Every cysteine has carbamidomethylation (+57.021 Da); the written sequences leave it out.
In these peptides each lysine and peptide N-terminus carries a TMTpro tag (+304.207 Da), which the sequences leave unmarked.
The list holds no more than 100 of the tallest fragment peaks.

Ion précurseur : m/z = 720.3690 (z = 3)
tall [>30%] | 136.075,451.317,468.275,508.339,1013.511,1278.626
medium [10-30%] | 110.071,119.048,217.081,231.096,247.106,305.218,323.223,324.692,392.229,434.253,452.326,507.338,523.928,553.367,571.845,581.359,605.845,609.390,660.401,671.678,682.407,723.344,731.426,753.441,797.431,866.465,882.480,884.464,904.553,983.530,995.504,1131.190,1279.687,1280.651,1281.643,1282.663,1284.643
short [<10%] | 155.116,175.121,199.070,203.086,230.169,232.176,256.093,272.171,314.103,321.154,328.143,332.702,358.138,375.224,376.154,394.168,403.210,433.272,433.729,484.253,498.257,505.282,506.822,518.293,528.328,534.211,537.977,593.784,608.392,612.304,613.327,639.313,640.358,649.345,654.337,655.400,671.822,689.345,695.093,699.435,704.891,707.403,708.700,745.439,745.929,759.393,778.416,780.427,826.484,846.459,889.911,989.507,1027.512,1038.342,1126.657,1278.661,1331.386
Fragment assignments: y1 = 451.32, y2 = 508.34, y3 = 609.39, y5 = 753.44, y6 = 882.48, y7 = 983.53, b1 = 468.28, b2 = 581.36, b3 = 682.41, b4 = 797.43, b5 = 884.46, b6 = 1013.51, b6-H2O = 995.50, a2 = 553.37, internal TD-H2O = 199.07, internal TD = 217.08, internal TE = 231.10, imm. Y = 136.08
Candidate: YLTDSEYTEGSTGK (very strong, 99%)
Molecular formula: C82[13C]14H149N17[15N]4O34
Precursor error: -3.5 ppm
Bond coverage: 12 of 13
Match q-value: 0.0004
Source protein: Transient receptor potential cation channel subfamily V member 2 (TRPV2, Q9Y5S1)
Species: Homo sapiens
Precursor neutral mass: 2158.085 Da

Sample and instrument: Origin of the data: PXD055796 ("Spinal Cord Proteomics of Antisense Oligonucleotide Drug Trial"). Sample organism: Homo sapiens. Conditions of this sample: run type: fraction series; material: spinal cord tissue; extract: high-pH reversed-phase peptide fraction; fraction: 62. Digested with trypsin. Mass spectrometer: Orbitrap Astral. Fragmentation method: HCD.